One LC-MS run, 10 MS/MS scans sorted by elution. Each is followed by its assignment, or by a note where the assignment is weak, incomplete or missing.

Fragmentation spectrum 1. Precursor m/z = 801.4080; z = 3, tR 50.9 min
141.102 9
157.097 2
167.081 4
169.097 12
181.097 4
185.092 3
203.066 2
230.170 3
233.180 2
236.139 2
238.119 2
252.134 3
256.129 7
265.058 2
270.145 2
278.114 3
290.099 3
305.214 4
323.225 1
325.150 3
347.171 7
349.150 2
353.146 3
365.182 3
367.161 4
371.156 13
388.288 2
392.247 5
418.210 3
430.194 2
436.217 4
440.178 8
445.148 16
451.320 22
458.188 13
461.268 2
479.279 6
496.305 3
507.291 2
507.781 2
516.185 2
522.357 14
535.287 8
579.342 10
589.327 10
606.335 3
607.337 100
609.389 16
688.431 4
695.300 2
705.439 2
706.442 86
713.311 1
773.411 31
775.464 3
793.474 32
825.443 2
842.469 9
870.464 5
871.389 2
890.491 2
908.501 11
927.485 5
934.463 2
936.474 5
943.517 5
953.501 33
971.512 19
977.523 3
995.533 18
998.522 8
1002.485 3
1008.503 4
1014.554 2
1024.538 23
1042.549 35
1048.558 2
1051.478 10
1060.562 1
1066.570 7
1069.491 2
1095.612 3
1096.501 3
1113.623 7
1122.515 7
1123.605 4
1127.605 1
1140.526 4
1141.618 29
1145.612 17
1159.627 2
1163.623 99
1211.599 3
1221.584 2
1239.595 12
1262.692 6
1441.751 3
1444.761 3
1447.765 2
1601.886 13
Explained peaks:
| m/z | ion |
|---|---|
| 451.320 | y_1 +K[+304.2071] |
| 522.357 | y_2 +A |
| 609.389 | y_3 +S |
| 706.442 | y_4 +P |
| 793.474 | y_5 +S |
| 908.501 | y_6 +D |
| 995.533 | y_7 +S |
| 1066.570 | y_8 +A |
| 1163.623 | y_9 +P |
| 1262.692 | y_10 +V |
| 392.247 | b_1 +[+304.2071]-S |
| 479.279 | b_2 +S |
| 607.337 | b_3 +Q |
| 871.389 | b_5 +PS[+79.9663] |
| 1069.491 | b_7 +PT |
| 1140.526 | b_8 +A |
| 1239.595 | b_9 +V |
| 688.431 | y_4-H2O |
| 775.464 | y_5-H2O |
| 890.491 | y_6-H2O |
| 977.523 | y_7-H2O |
| 1048.558 | y_8-H2O |
| 1145.612 | y_9-H2O |
| 461.268 | b_2-H2O |
| 589.327 | b_3-H2O |
| 773.411 | b_5-H3PO4 |
| 870.464 | b_6-H3PO4 |
| 971.512 | b_7-H3PO4 |
| 1051.478 | b_7-H2O |
| 1042.549 | b_8-H3PO4 |
| 1122.515 | b_8-H2O |
| 1141.618 | b_9-H3PO4 |
| 1221.584 | b_9-H2O |
| 579.342 | a_3 |
| 1211.599 | a_9 |
| 141.102 | int. PA-CO |
| 157.097 | int. SP-CO |
| 167.081 | int. SP-H2O |
| 169.097 | int. PA |
| 185.092 | int. SP |
| 203.066 | int. SD |
| 238.119 | int. PAS-H2O |
| 252.134 | int. PTA-H2O |
| 256.129 | int. PAS |
| 265.058 | int. PS[+79.9663] |
| 270.145 | int. PTA |
| 290.099 | int. SDS |
| 371.156 | int. PASD |
| 458.188 | int. PASDS |
| 305.214 | tag ion |
Sequence: [+304.2071]-SSQPS[+79.9663]PTAVPASDSPSAK[+304.2071] (99%)
Elemental formula: C87[13C]14H167N22[15N]4O38P
Explained intensity: 75%
Cleavages seen: 15 of 17
Stretches of unproven order: P4-S5, P6-T7

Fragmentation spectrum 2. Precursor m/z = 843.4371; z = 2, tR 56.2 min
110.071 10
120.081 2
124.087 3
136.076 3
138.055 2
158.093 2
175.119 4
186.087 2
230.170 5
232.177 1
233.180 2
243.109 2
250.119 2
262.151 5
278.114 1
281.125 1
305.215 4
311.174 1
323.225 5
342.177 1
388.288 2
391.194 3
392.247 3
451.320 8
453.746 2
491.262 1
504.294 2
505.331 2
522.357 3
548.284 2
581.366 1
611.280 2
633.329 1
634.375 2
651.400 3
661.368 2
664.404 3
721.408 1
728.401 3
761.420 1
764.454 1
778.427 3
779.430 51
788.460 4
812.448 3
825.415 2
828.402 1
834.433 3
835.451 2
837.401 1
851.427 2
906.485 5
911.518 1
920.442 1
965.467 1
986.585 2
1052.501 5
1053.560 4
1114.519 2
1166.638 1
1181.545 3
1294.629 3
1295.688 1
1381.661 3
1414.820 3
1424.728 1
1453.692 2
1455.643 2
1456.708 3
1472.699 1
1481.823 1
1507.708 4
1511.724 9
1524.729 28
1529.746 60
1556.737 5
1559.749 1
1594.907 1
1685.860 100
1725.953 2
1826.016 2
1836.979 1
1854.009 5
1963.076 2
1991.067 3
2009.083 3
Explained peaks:
| m/z | ion |
|---|---|
| 175.119 | y_1 +R |
| 262.151 | y_2 +S |
| 391.194 | y_3 +E |
| 851.427 | y_7 |
| 965.467 | y_8 +N |
| 1052.501 | y_9 +S |
| 1181.545 | y_10 +E |
| 1294.629 | y_11 +I |
| 392.247 | b_1 +[+304.2071]-S |
| 505.331 | b_2 +I |
| 634.375 | b_3 +E |
| 721.408 | b_4 +S |
| 835.451 | b_5 +N |
| 906.485 | b_6 +A |
| 1053.560 | b_7 +F |
| 1166.638 | b_8 +I |
| 1295.688 | b_9 +E |
| 1424.728 | b_10 +E |
| 158.093 | y_1-NH3 |
| 834.433 | parent-H2O(2+) |
| 1685.860 | parent |
| 120.081 | F immonium |
| 305.215 | tag ion |
Sequence: [+304.2071]-SIESNAFIEESR (90%)
Elemental formula: C66[13C]7H117N17[15N]2O26
Explained intensity: 36%
Cleavages seen: 11 of 11
Stretches of unproven order: none

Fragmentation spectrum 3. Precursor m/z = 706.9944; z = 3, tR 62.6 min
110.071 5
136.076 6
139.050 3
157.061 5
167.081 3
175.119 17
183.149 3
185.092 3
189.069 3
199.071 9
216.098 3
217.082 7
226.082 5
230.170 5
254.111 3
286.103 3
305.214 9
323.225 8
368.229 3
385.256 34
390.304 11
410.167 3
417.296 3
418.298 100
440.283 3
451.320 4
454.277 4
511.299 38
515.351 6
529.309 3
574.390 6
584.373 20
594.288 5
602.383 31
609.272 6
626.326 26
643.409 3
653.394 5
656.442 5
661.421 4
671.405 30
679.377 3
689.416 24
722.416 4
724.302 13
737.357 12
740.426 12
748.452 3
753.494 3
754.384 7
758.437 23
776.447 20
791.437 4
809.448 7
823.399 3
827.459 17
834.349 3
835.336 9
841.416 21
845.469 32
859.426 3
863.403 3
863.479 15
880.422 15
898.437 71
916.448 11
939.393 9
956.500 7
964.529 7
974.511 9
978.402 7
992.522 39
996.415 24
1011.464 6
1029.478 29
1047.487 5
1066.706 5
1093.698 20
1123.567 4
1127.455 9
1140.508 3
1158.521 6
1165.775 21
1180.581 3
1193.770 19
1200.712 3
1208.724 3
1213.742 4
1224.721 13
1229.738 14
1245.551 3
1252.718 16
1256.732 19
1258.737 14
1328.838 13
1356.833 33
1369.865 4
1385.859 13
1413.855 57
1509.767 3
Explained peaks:
| m/z | ion |
|---|---|
| 175.119 | y_1 +R |
| 385.256 | y_3 +PL |
| 609.272 | y_5 +GS[+79.9663] |
| 724.302 | y_6 +D |
| 939.393 | y_8 +SQ |
| 996.415 | y_9 +G |
| 1127.455 | y_10 +M |
| 418.298 | b_1 +[+304.2071]-L |
| 515.351 | b_2 +P |
| 602.383 | b_3 +S |
| 689.416 | b_4 +S |
| 776.447 | b_5 +S |
| 863.479 | b_6 +S |
| 992.522 | b_7 +E |
| 1123.567 | b_8 +M |
| 1180.581 | b_9 +G |
| 368.229 | y_3-NH3 |
| 454.277 | y_4-H3PO4 |
| 511.299 | y_5-H3PO4 |
| 626.326 | y_6-H3PO4 |
| 754.384 | y_7-H3PO4 |
| 834.349 | y_7-H2O |
| 835.336 | y_7-NH3 |
| 841.416 | y_8-H3PO4 |
| 898.437 | y_9-H3PO4 |
| 978.402 | y_9-H2O |
| 1029.478 | y_10-H3PO4 |
| 1158.521 | y_11-H3PO4 |
| 1245.551 | y_12-H3PO4 |
| 584.373 | b_3-H2O |
| 671.405 | b_4-H2O |
| 758.437 | b_5-H2O |
| 845.469 | b_6-H2O |
| 974.511 | b_7-H2O |
| 390.304 | a_1 |
| 574.390 | a_3 |
| 661.421 | a_4 |
| 748.452 | a_5 |
| 964.529 | a_7 |
| 167.081 | int. PS-H2O |
| 185.092 | int. PS |
| 189.069 | int. MG |
| 199.071 | int. SE-H2O |
| 216.098 | int. SQ |
| 217.082 | int. SE |
| 305.214 | tag ion |
Sequence: [+304.2071]-LPSSSSEMGSQDGS[+79.9663]PLR (99%)
Elemental formula: C77[13C]7H141N22[15N]2O35PS
Explained intensity: 62%
Cleavages seen: 13 of 16
Stretches of unproven order: S10-Q11, G13-S14, P15-L16

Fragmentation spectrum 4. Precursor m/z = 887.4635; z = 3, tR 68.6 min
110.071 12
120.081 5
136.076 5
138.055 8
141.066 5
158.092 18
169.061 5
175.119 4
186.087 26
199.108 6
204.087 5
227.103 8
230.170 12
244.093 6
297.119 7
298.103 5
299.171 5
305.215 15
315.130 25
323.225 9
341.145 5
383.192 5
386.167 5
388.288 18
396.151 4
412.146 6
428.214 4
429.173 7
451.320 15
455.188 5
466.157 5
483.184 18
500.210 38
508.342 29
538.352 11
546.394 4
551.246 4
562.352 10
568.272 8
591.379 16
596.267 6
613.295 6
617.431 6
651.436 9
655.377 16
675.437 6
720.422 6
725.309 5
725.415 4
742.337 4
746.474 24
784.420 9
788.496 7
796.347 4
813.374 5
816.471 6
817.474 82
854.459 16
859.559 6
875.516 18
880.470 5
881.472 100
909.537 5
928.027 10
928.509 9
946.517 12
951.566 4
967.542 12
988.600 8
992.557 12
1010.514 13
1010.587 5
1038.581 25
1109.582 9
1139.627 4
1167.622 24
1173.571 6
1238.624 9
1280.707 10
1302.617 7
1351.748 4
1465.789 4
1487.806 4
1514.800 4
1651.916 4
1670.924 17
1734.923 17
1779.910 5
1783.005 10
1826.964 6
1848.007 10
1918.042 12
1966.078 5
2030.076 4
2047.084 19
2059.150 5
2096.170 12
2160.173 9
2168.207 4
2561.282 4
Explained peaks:
| m/z | ion |
|---|---|
| 451.320 | y_1 +K[+304.2071] |
| 508.342 | y_2 +G |
| 655.377 | y_3 +M[+15.9949] |
| 784.420 | y_4 +E |
| 881.472 | y_5 +P |
| 1010.514 | y_6 +E |
| 1173.571 | y_7 +Y |
| 1302.617 | y_8 +E |
| 1734.923 | y_9 +K[+304.2071] |
| 1848.007 | y_10 +L |
| 186.087 | b_2 +NA |
| 315.130 | b_3 +E |
| 429.173 | b_4 +N |
| 500.210 | b_5 +A |
| 613.295 | b_6 +I |
| 742.337 | b_7 +E |
| 813.374 | b_8 +A |
| 1487.806 | b_11 +LK[+304.2071]E |
| 1779.910 | b_13 +YE |
| 591.379 | y_3-CH4SO |
| 720.422 | y_4-CH4SO |
| 817.474 | y_5-CH4SO |
| 946.517 | y_6-CH4SO |
| 1109.582 | y_7-CH4SO |
| 1238.624 | y_8-CH4SO |
| 1670.924 | y_9-CH4SO |
| 2030.076 | y_12-H2O |
| 2168.207 | y_14-CH4SO |
| 169.061 | b_2-NH3 |
| 297.119 | b_3-H2O |
| 298.103 | b_3-NH3 |
| 412.146 | b_4-NH3 |
| 483.184 | b_5-NH3 |
| 596.267 | b_6-NH3 |
| 725.309 | b_7-NH3 |
| 796.347 | b_8-NH3 |
| 158.092 | a_2 |
| 299.171 | int. NAI |
| 386.167 | int. AENA |
| 428.214 | int. ENAI |
| 617.431 | int. ALK[+304.2071] |
| 675.437 | int. LK[+304.2071]E |
| 725.415 | int. K[+304.2071]EY |
| 746.474 | int. EALK[+304.2071] |
| 854.459 | int. K[+304.2071]EYE |
| 136.076 | Y immonium |
| 305.215 | tag ion |
Sequence: NAENAIEALK[+304.2071]EYEPEM[+15.9949]GK[+304.2071] (99%)
Elemental formula: C103[13C]14H188N24[15N]4O39S
Explained intensity: 61%
Cleavages seen: 16 of 17
Stretches of unproven order: N1-A2

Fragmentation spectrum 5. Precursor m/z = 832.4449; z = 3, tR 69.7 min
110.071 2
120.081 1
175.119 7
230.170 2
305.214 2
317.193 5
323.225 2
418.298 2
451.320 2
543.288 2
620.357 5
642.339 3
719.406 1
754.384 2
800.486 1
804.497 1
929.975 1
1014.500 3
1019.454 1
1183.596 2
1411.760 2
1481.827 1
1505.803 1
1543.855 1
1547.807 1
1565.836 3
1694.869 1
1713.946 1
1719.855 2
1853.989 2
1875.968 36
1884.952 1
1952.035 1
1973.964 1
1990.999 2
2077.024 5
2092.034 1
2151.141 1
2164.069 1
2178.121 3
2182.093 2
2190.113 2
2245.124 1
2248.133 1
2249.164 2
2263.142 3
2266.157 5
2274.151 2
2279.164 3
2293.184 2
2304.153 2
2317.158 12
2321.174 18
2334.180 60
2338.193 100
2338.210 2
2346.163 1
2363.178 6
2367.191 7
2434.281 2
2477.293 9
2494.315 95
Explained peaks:
| m/z | ion |
|---|---|
| 175.119 | y_1 +R |
| 317.193 | y_3 +AA |
| 543.288 | y_5 +PE |
| 754.384 | y_7 +PN |
| 1014.500 | y_9 +PY |
| 1543.855 | y_11 +PK[+304.2071] |
| 1853.989 | y_13 +YF |
| 1990.999 | y_14 +D[+21.9819] |
| 418.298 | b_1 +[+304.2071]-L |
| 642.339 | b_3 +SD[+21.9819] |
| 1481.827 | b_7 |
| 1973.964 | y_14-NH3 |
| 120.081 | F immonium |
| 305.214 | tag ion |
Sequence: [+304.2071]-LSDYFPK[+304.2071]PYPNPEAAR, carrying a sodium ion in place of a proton (+21.982 Da) at an undetermined site (40%)

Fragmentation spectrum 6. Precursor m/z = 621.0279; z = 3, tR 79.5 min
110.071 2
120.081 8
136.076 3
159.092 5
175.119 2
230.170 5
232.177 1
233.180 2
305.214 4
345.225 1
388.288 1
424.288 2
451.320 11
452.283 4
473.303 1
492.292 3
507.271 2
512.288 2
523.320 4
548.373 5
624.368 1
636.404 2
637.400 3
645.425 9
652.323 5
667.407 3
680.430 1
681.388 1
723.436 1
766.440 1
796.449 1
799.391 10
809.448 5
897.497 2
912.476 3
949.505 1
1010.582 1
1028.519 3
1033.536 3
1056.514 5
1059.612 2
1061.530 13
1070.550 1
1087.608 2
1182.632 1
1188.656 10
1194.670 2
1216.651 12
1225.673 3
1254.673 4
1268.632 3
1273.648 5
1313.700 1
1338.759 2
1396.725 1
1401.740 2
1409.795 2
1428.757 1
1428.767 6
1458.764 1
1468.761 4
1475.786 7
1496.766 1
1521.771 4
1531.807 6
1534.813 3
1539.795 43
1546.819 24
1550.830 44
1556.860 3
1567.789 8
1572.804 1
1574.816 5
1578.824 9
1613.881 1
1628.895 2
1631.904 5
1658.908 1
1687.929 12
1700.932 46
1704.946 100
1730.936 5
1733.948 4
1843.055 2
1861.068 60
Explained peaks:
| m/z | ion |
|---|---|
| 451.320 | y_1 +K[+304.2071] |
| 548.373 | y_2 +P |
| 645.425 | y_3 +P |
| 796.449 | y_4 +E[+21.9819] |
| 897.497 | y_5 +T |
| 1010.582 | y_6 +L |
| 1225.673 | y_8 +SQ |
| 1338.759 | y_9 +L |
| 1409.795 | y_10 +A |
| 452.283 | b_1 +[+304.2071]-F |
| 523.320 | b_2 +A |
| 636.404 | b_3 +L |
| 723.436 | b_4 +S |
| 1216.651 | b_8 |
| 1313.700 | b_9 +P |
| 424.288 | a_1 |
| 1188.656 | a_8 |
| 1861.068 | parent |
| 120.081 | F immonium |
| 305.214 | tag ion |
Sequence: [+304.2071]-FALSQLTEPPK[+304.2071] with a sodium ion in place of a proton (+21.982 Da) (unlocalised) (40%)

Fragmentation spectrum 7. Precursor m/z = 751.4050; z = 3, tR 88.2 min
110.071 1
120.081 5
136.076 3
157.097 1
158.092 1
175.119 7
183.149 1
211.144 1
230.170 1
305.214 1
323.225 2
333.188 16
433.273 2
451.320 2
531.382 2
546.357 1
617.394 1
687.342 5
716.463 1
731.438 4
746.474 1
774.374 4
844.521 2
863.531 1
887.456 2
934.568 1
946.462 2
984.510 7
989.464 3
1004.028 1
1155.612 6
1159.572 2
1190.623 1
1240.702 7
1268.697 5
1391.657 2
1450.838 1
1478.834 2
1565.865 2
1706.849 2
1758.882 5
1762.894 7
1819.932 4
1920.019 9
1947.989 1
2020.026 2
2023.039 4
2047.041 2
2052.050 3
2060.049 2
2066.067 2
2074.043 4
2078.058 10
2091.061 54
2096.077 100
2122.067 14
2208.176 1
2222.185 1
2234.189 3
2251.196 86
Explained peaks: -
Sequence: no peptide assigned

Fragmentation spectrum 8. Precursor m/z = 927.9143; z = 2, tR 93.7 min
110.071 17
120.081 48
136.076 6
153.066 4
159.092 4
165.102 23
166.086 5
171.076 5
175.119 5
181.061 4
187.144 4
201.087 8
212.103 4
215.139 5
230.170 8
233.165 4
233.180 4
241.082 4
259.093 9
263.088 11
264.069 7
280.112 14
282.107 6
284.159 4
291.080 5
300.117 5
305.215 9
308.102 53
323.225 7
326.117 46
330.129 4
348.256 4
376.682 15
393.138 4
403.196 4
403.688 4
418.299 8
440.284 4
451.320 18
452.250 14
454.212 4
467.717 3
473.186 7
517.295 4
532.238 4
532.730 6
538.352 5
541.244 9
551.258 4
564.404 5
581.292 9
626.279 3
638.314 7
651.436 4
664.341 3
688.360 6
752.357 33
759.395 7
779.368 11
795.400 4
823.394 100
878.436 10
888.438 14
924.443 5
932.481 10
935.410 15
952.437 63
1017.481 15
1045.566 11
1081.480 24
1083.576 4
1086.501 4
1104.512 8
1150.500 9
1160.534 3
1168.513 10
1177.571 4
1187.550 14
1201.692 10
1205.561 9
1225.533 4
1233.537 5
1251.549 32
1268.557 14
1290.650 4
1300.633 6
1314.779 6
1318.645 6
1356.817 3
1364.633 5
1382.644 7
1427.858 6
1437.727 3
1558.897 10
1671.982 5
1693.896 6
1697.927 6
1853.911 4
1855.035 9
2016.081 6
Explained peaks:
| m/z | ion |
|---|---|
| 166.086 | y_1 +F |
| 326.117 | y_2 +C[+57.0215] |
| 473.186 | y_3 +F |
| 452.250 | b_1 +[+304.2071]-M[+15.9949] |
| 581.292 | b_2 +E |
| 638.314 | b_3 +G |
| 752.357 | b_4 +N |
| 823.394 | b_5 +A |
| 952.437 | b_6 +E |
| 1081.480 | b_7 +E |
| 1168.513 | b_8 +S |
| 1382.644 | b_10 +TL |
| 517.295 | b_2-CH4SO |
| 688.360 | b_4-CH4SO |
| 759.395 | b_5-CH4SO |
| 888.438 | b_6-CH4SO |
| 935.410 | b_6-NH3 |
| 1017.481 | b_7-CH4SO |
| 1104.512 | b_8-CH4SO |
| 1150.500 | b_8-H2O |
| 1205.561 | b_9-CH4SO |
| 1251.549 | b_9-H2O |
| 1318.645 | b_10-CH4SO |
| 1364.633 | b_10-H2O |
| 795.400 | a_5 |
| 924.443 | a_6 |
| 187.144 | int. TL-CO |
| 201.087 | int. AE |
| 215.139 | int. TL |
| 241.082 | int. EE-H2O |
| 259.093 | int. EE |
| 330.129 | int. AEE |
| 120.081 | F immonium |
| 305.215 | tag ion |
Sequence: [+304.2071]-M[+15.9949]EGNAEESTLFC[+57.0215]F (99%)
Elemental formula: C73[13C]7H120N16[15N]2O28S2
Explained intensity: 53%
Cleavages seen: 11 of 12
Stretches of unproven order: T9-L10

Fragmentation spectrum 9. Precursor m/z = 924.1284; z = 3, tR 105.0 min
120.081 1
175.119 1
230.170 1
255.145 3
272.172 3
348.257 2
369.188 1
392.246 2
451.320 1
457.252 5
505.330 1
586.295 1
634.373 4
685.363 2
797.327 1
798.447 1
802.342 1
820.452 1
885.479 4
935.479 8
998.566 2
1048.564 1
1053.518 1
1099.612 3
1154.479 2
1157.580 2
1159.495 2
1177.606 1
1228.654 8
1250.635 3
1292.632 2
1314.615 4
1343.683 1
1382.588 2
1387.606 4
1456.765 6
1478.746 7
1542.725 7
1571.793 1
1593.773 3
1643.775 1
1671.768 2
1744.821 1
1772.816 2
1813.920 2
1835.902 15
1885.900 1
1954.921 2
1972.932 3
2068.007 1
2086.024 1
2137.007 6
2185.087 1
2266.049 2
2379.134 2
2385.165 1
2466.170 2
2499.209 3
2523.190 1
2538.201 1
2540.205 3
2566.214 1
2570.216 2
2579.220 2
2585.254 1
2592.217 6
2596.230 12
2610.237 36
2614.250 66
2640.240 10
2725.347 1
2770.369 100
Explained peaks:
| m/z | ion |
|---|---|
| 175.119 | y_1 +R |
| 272.172 | y_2 +P |
| 457.252 | y_4 +AN |
| 586.295 | y_5 +E |
| 685.363 | y_6 +V |
| 798.447 | y_7 +I |
| 885.479 | y_8 +S |
| 998.566 | y_9 +I |
| 1099.612 | y_10 +T |
| 1228.654 | y_11 +E |
| 1343.683 | y_12 +D |
| 1456.765 | y_13 +L |
| 1593.773 | y_14 +D[+21.9819] |
| 1835.902 | y_16 +LE |
| 2137.007 | y_18 +WD |
| 2266.049 | y_19 +E |
| 2379.134 | y_20 +I |
| 392.246 | b_1 +[+304.2071]-S |
| 505.330 | b_2 +I |
| 634.373 | b_3 +E |
| 820.452 | b_4 +W |
| 935.479 | b_5 +D |
| 1048.564 | b_6 +L |
| 1177.606 | b_7 +E |
| 1314.615 | b_8 +D[+21.9819] |
| 1542.725 | b_10 +LD |
| 1671.768 | b_11 +E |
| 1772.816 | b_12 +T |
| 1885.900 | b_13 +I |
| 1972.932 | b_14 +S |
| 2086.024 | b_15 +I |
| 2185.087 | b_16 +V |
| 2385.165 | b_18 +EA |
| 2499.209 | b_19 +N |
| 255.145 | y_2-NH3 |
| 369.188 | y_3-NH3 |
| 1954.921 | b_14-H2O |
| 2068.007 | b_15-H2O |
| 2579.220 | b_20-NH3 |
| 1643.775 | a_11 |
| 1744.821 | a_12 |
| 2770.369 | parent |
Sequence: [+304.2071]-SIEWDLEDLDETISIVEANPR and a sodium ion in place of a proton (+21.982 Da), position not fixed by the fragments (90%)

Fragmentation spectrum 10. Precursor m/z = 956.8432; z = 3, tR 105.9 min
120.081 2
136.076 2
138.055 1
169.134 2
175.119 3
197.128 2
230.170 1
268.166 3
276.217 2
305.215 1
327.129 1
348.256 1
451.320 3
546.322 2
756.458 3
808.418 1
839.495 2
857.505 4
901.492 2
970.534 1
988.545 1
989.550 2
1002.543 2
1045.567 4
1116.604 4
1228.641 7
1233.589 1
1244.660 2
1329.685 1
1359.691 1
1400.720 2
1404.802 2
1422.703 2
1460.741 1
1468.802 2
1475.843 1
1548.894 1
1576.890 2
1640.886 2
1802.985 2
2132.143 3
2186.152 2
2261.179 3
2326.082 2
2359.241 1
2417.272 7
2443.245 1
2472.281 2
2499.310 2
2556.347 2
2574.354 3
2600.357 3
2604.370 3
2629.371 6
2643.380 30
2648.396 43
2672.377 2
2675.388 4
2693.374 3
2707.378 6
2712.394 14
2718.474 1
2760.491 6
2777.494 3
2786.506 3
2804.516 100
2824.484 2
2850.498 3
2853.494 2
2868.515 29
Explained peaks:
| m/z | ion |
|---|---|
| 175.119 | y_1 +R |
| 901.492 | y_8 |
| 1002.543 | y_9 +T |
| 1228.641 | y_11 +PE |
| 1329.685 | y_12 +T |
| 1400.720 | y_13 +A |
| 2132.143 | y_20 |
| 2261.179 | y_21 +E |
| 2417.272 | y_23 +GV |
| 808.418 | b_5 |
| 1468.802 | b_11 |
| 1640.886 | b_13 +AT |
| 1404.802 | b_11-CH4SO |
| 1475.843 | b_12-CH4SO |
| 1576.890 | b_13-CH4SO |
| 1802.985 | b_15-CH4SO |
| 2868.515 | parent |
| 305.215 | tag ion |
Sequence: [+304.2071]-M[+15.9949]GVEAVLALLEATPETPAC[+57.0215]VVSLR with a sodium ion in place of a proton (+21.982 Da); the site is not settled (40%)

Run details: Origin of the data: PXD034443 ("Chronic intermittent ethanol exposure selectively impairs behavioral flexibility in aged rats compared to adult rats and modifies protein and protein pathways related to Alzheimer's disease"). Source species: Rattus norvegicus. Experimental condition: material: hippocampus; time: young adult (8 weeks old at start); tmt mix: ethanol gavage and water gavage rats; fraction: 14. Peptides were produced with trypsin as the protease. Data were collected on Q Exactive HF.